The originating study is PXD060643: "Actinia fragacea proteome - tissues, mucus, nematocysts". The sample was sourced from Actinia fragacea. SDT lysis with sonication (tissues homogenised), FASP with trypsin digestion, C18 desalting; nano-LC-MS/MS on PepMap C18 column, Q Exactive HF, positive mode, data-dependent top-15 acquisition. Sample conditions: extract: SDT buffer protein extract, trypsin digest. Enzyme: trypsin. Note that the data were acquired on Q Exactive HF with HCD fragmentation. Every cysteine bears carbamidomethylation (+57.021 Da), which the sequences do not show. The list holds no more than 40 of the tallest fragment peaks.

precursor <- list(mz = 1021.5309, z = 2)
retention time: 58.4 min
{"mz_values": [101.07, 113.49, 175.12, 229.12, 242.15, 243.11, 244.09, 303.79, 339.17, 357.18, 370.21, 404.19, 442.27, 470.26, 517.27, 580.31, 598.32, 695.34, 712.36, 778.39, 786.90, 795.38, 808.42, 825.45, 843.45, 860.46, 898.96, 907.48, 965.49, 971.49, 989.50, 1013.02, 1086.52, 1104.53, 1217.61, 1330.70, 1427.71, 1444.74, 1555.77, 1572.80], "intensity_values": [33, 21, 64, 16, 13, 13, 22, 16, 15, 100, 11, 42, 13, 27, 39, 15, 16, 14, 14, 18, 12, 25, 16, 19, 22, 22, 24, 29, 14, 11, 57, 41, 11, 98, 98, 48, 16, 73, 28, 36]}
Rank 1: LDQLQNLLDETNKLNDR
Probability correct: 99%
Modified residues: none | Explained intensity: 94% | Backbone bonds with an ion: 12 of 16 | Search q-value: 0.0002 | Observed mass: 2041.047 Da | Order taken from the database: L1-D2, T11-K13, N15-D16
Explained peaks: 101.07 [imm Q] | 175.12 [y1] | 229.12 [b2] | 242.15 [internal-QL] | 243.11 [internal-QN] | 244.09 [internal-DQ] | 339.17 [b3-18] | 357.18 [b3] | 370.21 [internal-QLQ] | 404.19 [y3] | 442.27 [a4] | 470.26 [b4] | 517.27 [y4] | 580.31 [b5-18] | 598.32 [b5] | 695.34 [b6-17] | 712.36 [b6] | 778.39 [y13-17^2+] | 786.90 [y13^2+] | 808.42 [b7-17] | 825.45 [b7] | 843.45 [y14^2+] | 860.46 [y7] | 898.96 [y15-17^2+] | 907.48 [y15^2+] | 971.49 [y8-18] | 989.50 [y8] | 1013.02 [precursor-17^2+] | 1086.52 [y9-18] | 1104.53 [y9] | 1217.61 [y10] | 1330.70 [y11] | 1427.71 [y12-17] | 1444.74 [y12] | 1555.77 [y13-17] | 1572.80 [y13]